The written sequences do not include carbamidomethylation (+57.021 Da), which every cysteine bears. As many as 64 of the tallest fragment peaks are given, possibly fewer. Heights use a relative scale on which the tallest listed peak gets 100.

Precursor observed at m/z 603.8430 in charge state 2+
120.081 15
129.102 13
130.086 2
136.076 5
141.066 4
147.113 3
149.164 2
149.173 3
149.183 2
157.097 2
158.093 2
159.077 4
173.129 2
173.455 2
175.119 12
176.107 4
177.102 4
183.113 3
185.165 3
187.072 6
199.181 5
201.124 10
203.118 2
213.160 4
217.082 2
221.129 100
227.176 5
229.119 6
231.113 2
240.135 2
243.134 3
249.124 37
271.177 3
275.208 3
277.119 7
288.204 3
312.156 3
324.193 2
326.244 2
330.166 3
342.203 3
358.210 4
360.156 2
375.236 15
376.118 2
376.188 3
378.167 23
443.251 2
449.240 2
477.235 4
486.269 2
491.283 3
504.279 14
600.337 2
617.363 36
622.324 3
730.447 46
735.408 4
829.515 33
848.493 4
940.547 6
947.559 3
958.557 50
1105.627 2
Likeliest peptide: TFEVILESLR 0.99
Modifications: none
Formula: C55H91N13O17
Theoretical neutral mass: 1205.6656 Da
Precursor error: +4.9 ppm
Share of listed intensity explained: 85%
Bond coverage: 9 of 9
From protein: Transcriptional regulator, MarR family (HMPREF0397_0330, D5RAU5)
Protein positions: 133-142
Interpreted peaks: F immonium at 120.081, y1-NH3 at 158.093, internal SL-CO at 173.129, y1 at 175.119, internal SL-H2O at 183.113, internal VI-CO at 185.165, internal IL-CO at 199.181, internal SL at 201.124, internal VI at 213.160, internal ES at 217.082, a2 at 221.129, internal IL at 227.176, internal EV at 229.119, b2-H2O at 231.113, internal LE at 243.134, b2 at 249.124, y2-NH3 at 271.177, internal FE at 277.119, y2 at 288.204, internal LES-H2O at 312.156, internal EVI-H2O at 324.193, internal VIL at 326.244, internal LES at 330.166, internal EVI at 342.203, y3-NH3 at 358.210, b3-H2O at 360.156, y3 at 375.236, internal FEV at 376.188, b3 at 378.167, internal ILES at 443.251, a4 at 449.240, b4 at 477.235, y4-H2O at 486.269, y4 at 504.279, y5-NH3 at 600.337, y5 at 617.363, y6 at 730.447, y7 at 829.515, y8-H2O at 940.547, y8 at 958.557, y9 at 1105.627

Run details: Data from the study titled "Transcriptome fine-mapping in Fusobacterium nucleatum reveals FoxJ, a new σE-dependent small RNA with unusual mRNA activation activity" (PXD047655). Organism: Fusobacterium nucleatum subsp. nucleatum ATCC 23726. Sample details: strain: ATCC 23726; material: cells; genome: NZ_CP028109.1. Proteolytic enzyme: trypsin. Tandem mass spectra were obtained on Orbitrap Fusion by means of HCD fragmentation.